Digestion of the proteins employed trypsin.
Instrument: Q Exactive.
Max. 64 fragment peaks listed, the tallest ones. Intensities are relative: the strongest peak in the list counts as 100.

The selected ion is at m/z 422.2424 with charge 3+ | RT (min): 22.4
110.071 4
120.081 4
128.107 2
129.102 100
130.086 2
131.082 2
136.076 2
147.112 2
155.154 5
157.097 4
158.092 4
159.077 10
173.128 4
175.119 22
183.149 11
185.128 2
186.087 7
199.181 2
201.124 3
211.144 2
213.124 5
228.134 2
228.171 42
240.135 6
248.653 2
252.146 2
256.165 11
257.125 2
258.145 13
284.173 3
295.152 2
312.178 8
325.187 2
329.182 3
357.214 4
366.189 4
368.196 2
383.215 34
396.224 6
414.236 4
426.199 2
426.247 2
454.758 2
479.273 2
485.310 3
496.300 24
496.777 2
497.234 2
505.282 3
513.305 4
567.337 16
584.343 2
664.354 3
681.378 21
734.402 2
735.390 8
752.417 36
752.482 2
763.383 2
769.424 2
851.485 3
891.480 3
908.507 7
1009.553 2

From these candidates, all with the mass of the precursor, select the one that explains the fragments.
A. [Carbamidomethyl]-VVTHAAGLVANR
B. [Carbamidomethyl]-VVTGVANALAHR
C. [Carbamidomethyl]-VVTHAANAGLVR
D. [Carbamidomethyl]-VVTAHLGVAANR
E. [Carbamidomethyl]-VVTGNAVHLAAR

Option B.

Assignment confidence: fairly high
Annotated peaks: 175.119 y1 +R | 312.178 y2 +H | 383.215 y3 +A | 496.300 y4 +L | 248.653 y4 2+ | 567.337 y5 +A | 284.173 y5 2+ | 681.378 y6 +N | 752.417 y7 +A | 851.485 y8 +V | 426.247 y8 2+ | 908.507 y9 +G | 454.758 y9 2+ | 1009.553 y10 +T | 505.282 y10 2+ | 157.097 b1 +[Carbamidomethyl]-V | 256.165 b2 +V | 357.214 b3 +T | 414.236 b4 +G | 513.305 b5 +V | 584.343 b6 +A | 769.424 b8 +NA | 158.092 y1-NH3 | 295.152 y2-NH3 | 366.189 y3-NH3 | 479.273 y4-NH3 | 664.354 y6-NH3 | 735.390 y7-NH3 | 368.196 y7-NH3 2+ | 891.480 y9-NH3 | 396.224 b4-H2O | 129.102 a1 | 228.171 a2 | 485.310 a5 | 131.082 int. TG-CO | 159.077 int. TG | 173.128 int. VT-CO | 185.128 int. AL | 186.087 int. AN | 201.124 int. VT | 228.134 int. GVA | 240.135 int. VTG-H2O | 257.125 int. ANA | 258.145 int. VTG | 329.182 int. TGVA | 110.071 imm(H)